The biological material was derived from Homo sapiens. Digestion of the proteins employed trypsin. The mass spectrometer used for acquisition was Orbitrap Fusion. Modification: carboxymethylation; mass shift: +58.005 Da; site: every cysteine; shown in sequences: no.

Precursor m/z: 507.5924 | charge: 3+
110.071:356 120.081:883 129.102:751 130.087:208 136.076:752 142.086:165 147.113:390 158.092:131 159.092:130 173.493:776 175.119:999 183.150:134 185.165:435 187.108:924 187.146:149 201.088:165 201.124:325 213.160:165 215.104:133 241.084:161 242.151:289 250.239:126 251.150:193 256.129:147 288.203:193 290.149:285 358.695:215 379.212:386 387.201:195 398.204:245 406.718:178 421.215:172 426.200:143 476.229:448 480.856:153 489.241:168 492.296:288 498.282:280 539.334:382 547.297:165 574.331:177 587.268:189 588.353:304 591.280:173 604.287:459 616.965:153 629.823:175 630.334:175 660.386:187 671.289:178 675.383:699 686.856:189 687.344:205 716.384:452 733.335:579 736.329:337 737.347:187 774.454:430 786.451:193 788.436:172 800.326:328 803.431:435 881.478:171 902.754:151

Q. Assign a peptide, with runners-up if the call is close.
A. LQHLPAQEQWDR, 99%

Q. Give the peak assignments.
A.
175.119	y1
290.149	y2
476.229	y3
604.287	y4
733.335	y5
242.151	b2
379.212	b3
492.296	b4
660.386	b6
788.436	b7
158.092	y1-NH3
587.268	y4-NH3
426.200	int. PAQE
110.071	imm H
159.092	imm W

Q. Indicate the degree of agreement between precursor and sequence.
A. Using the theoretical m/z of 507.5917, one obtains an error of +1.4 ppm.

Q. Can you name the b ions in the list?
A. b2, b3, b4, b6 and b7.